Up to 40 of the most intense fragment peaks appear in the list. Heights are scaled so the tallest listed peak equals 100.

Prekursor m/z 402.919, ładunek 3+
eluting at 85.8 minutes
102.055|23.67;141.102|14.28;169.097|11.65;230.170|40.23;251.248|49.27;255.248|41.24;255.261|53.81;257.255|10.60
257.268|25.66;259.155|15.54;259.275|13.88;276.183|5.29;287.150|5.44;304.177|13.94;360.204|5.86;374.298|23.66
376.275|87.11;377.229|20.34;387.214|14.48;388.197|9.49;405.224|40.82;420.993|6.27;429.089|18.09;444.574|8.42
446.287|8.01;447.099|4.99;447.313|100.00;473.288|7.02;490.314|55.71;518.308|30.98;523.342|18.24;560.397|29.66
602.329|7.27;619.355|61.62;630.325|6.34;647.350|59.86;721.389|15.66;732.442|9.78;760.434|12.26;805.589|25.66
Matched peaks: y1 +K[+229.1629] at 376.275, y2 +A at 447.313, y3 +L at 560.397, b2 +RF at 304.177, b3 +T at 405.224, b4 +I at 518.308, b5 +E at 647.350, b6 +L at 760.434, b2-17 at 287.150, b3-18 at 387.214, b3-17 at 388.197, b5-17 at 630.325, a2 at 276.183, a3 at 377.229, a4 at 490.314, a5 at 619.355, a6 at 732.442, E immonium at 102.055, cleaved tag at 230.170
Hits: {"RFTIELAK[+229.1629]": 0.99}
Chemical formula: C53[13C]4H96N13[15N]O14
Calculated monoisotopic mass: 1205.7335 Da
Intensity explained: 62%
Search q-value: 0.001
Precursor neutral mass: 1205.735 Da
Residues the ladder does not order: R1-F2

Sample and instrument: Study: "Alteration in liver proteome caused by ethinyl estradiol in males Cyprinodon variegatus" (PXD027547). The specimen is from Cyprinodon variegatus. The protease used was trypsin. Recorded on LTQ Orbitrap Elite.